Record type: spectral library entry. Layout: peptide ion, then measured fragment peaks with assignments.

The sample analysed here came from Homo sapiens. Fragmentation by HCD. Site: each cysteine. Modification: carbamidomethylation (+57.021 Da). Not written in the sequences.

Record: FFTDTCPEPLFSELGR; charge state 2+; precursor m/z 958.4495
112.087	4	R-NH3 immonium
119.081	5	?
120.081	100	F immonium
129.102	7	?
133.043	12	C(cam) immonium
136.076	12	?
147.113	4	?
158.092	4	y1-NH3
166.850	4	?
175.119	21	y1
183.149	5	PL-CO internal
199.107	5	PE-CO internal
211.144	5	PL internal
217.082	15	TD internal
221.128	7	FT-CO internal
227.103	10	PE internal
230.092	4	?
231.112	4	FT-H2O internal
232.140	9	y2
243.133	4	EL internal
249.123	8	FT internal
262.086	8	TC internal
267.149	62	a2
280.111	5	?
294.181	6	?
295.144	26	b2
300.119	13	TDT-H2O internal
308.107	6	?
317.144	7	?
318.129	11	TDT internal
324.155	3	PEP internal
331.109	4	?
343.178	4	?
345.224	13	y3
346.139	8	FTD-H2O internal
358.212	4	PLF internal
364.148	5	FTD internal
387.132	4	CPE internal
388.230	10	?
396.191	6	b3
422.168	4	?
447.185	5	?
460.150	5	?
465.200	4	FTDT internal
474.268	7	y4
511.216	4	b4
561.298	17	y5
708.367	11	y6
761.422	3	?
845.440	3	?
915.504	27	?
918.505	65	y8
941.482	22	?
1012.522	3	?
1047.547	6	y9
1126.594	3	y10-H2O
1144.599	80	y10
1165.086	4	?
1267.535	4	?
1286.620	3	y11-H2O
1304.625	10	y11
1405.689	5	y12
1509.924	3	?
1788.604	3	?
Certainty: confident

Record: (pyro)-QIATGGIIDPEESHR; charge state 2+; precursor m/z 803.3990
101.071	3	Q immonium
102.055	5	E immonium
110.072	5	H immonium
120.081	8	?
129.102	8	?
130.086	6	?
136.076	12	?
143.118	4	GI-CO internal
145.097	5	AT-CO internal
147.113	8	?
159.077	3	TG internal
159.092	3	?
171.113	3	GI internal
173.092	4	AT internal
175.119	16	y1
187.108	3	?
194.385	3	?
197.129	4	a2
199.181	3	?
200.139	4	?
201.124	6	ID-CO internal
215.139	4	?
216.098	8	TGG internal
228.134	5	GGI internal
229.093	7	?
229.119	5	ID internal
243.134	5	?
278.112	3	?
287.135	4	ATGG internal
296.161	7	b3
301.187	9	?
312.178	3	y2
329.182	6	TGGI internal
339.167	3	?
372.225	3	?
377.678	6	?
379.198	11	b4-H2O
397.208	14	b4
399.209	7	y3
400.218	3	?
410.203	3	?
436.219	17	b5-H2O
454.230	10	b5
474.232	6	?
483.258	3	a6
493.241	10	b6-H2O
511.252	56	b6
528.253	6	y4
596.341	10	a7
605.296	3	y11(2+)
624.337	11	b7
655.821	4	y12(2+)
754.349	100	y6
851.424	4	?
869.376	42	y7
891.427	3	?
980.455	4	?
982.460	48	y8
1093.546	3	?
1095.547	7	y9
1152.567	9	y10
1209.587	16	y11
1300.659	4	?
1310.631	3	y12
Certainty: confident

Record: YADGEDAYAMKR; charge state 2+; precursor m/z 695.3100
110.072	4	?
128.071	5	?
129.103	13	?
136.076	78	Y immonium
147.113	4	?
158.093	5	y1-NH3
175.120	34	y1
187.073	4	AD internal
201.124	9	?
204.135	18	?
207.114	47	a2
235.108	26	b2
255.146	16	?
261.161	21	?
278.154	5	?
302.100	4	DGE internal
303.215	10	y2
312.169	19	?
318.182	37	?
326.173	10	?
329.195	43	?
335.209	76	?
350.137	15	b3
351.191	10	?
385.222	4	?
386.242	13	?
397.212	5	?
400.095	14	?
415.220	10	?
417.127	9	DGED internal
417.227	5	y3-NH3
418.214	14	?
434.257	5	y3
445.226	5	?
449.231	9	?
488.159	4	?
505.294	24	y4
520.748	22	y9(2+)
523.163	28	?
553.316	5	?
565.320	11	?
571.322	13	?
577.336	14	?
578.264	26	y10(2+)
578.342	27	?
579.342	100	?
599.164	25	?
613.782	14	y11(2+)
641.186	15	?
650.328	5	?
651.318	5	?
652.343	21	?
666.325	5	?
668.353	31	y5
676.351	32	?
677.342	55	?
678.330	12	?
739.395	31	y6
854.423	38	y7
983.455	10	?
1040.483	32	y9
1155.516	61	y10
1226.541	11	y11
1227.541	12	y11 iso1
Certainty: confident